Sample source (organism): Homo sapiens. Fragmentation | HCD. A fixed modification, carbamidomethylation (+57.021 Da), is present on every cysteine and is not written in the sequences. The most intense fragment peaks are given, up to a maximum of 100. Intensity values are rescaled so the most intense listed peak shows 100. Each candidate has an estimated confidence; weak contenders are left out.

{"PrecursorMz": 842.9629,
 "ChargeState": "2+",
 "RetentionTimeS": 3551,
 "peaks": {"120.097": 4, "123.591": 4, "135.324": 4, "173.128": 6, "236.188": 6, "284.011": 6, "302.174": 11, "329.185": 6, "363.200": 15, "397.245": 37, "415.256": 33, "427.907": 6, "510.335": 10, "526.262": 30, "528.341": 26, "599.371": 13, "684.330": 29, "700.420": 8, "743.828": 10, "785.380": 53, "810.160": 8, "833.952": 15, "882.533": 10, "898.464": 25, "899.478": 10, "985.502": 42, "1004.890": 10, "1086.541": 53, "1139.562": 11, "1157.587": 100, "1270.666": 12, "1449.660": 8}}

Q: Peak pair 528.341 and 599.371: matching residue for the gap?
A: Measured gap 71.030 versus residue mass 71.037: a match to alanine (A).

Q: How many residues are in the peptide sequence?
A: Its length is 16 residues.

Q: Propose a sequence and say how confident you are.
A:
* SITLIATSLTSAYSTR (almost certain, 99%)

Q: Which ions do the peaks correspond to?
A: y11 = 1157.587 | y7 = 785.380 | y10 = 1086.541 | y9 = 985.502 | b4-H2O = 397.245 | b4 = 415.256 | y4 = 526.262 | y6 = 684.330 | b5 = 528.341 | y8 = 898.464 | y3 = 363.200 | p-H2O(2+) = 833.952 | b6 = 599.371 | y12 = 1270.666 | y11-H2O = 1139.562 | b3 = 302.174 | b9-H2O = 882.533 | b5-H2O = 510.335 | b7 = 700.420 | a2 = 173.128